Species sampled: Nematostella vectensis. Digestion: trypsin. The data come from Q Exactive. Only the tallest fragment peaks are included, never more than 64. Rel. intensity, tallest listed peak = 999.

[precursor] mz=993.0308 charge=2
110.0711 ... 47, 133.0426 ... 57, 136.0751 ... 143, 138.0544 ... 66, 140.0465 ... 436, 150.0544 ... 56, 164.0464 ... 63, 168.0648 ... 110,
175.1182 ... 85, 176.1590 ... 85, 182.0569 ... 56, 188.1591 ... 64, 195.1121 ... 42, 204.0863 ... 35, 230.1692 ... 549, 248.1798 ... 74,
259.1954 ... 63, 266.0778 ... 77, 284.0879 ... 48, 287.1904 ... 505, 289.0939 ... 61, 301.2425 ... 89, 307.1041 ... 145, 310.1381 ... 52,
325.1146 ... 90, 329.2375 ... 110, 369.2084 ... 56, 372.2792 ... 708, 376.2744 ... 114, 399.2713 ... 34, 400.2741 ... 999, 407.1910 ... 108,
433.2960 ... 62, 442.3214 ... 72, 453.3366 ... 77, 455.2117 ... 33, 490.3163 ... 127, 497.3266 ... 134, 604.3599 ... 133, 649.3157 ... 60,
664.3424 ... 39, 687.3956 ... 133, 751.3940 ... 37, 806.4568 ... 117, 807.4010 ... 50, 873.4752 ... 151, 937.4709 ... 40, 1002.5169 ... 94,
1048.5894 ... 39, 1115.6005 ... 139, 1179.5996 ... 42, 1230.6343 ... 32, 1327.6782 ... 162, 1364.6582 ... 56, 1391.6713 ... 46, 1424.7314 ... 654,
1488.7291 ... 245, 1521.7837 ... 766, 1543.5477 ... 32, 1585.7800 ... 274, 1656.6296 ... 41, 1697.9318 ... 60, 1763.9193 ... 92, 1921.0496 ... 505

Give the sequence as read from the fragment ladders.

Neutral mass 1984.047 Da (precursor m/z 993.0308, 2+).

From a start of water plus a proton (19.018), the y ions read from the C-terminal end:
y1 376.2744: +357.2566 = K(+229.16)
y2 433.2960: +57.0216 = G
y3 490.3163: +57.0203 = G
y4 604.3599: +114.0436 = N
y5 751.3940: +147.0341 = M(+15.99)
y6 937.4709: +186.0769 = W
y8 1179.5996: +242.1287 = possibly E + L/I (order not shown)
y10 1391.6713: +212.0717 = possibly D + P (order not shown)
y11 1488.7291: +97.0578 = P
y12 1585.7800: +97.0509 = P
Gap from the last y ion to MH+: 399.27 = possibly A + V, or G + L/I, after taking off the terminal +229.16 (order not shown)

The b series goes from the N-terminus, and its starting value is a proton (1.007):
b1 287.1904: +286.1831 = G with the terminal +229.16
b2 400.2741: +113.0837 = L/I
b3 497.3266: +97.0525 = P
b(n) 806.4568: +309.1302 = a stretch of undetermined residues
b(n) 1048.5894: +242.1326 = possibly E + L/I (order not shown)

What the steps support is [TMT6plex]-GLPP[gap 212.0717][gap 242.1326]WM[Oxidation]NGGK[TMT6plex]; they leave the rest open. L stands for leucine or isoleucine, which have the same mass.

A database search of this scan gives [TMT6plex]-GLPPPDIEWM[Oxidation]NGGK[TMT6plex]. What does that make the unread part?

212.0717 Da is PD, whose residues add up to 212.080.
242.1326 Da is IE, whose residues add up to 242.127.
The whole peptide comes to 1984.049 Da, against 1984.047 measured.

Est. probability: 99%
Peak annotations: 376.27 -> y1+ +K[TMT6plex]; 433.30 -> y2+ +G; 490.32 -> y3+ +G; 604.36 -> y4+ +N; 751.39 -> y5+ +M[Oxidation]; 937.47 -> y6+ +W; 1179.60 -> y8+ +IE; 1391.67 -> y10+ +PD; 1488.73 -> y11+ +P; 1585.78 -> y12+ +P; 287.19 -> b1+ +[TMT6plex]-G; 400.27 -> b2+ +L; 497.33 -> b3+ +P; 806.46 -> b6+ +PPD; 1048.59 -> b8+ +IE; 687.40 -> y5-CH4SO+; 873.48 -> y6-CH4SO+; 1002.52 -> y7-CH4SO+; 1115.60 -> y8-CH4SO+; 1230.63 -> y9-CH4SO+; 1327.68 -> y10-CH4SO+; 1424.73 -> y11-CH4SO+; 1521.78 -> y12-CH4SO+; 259.20 -> a1+; 372.28 -> a2+; 310.14 -> internal-PPD; 407.19 -> internal-PPPD; 455.21 -> internal-PDIE; 649.32 -> internal-PPPDIE; 230.17 -> cleaved tag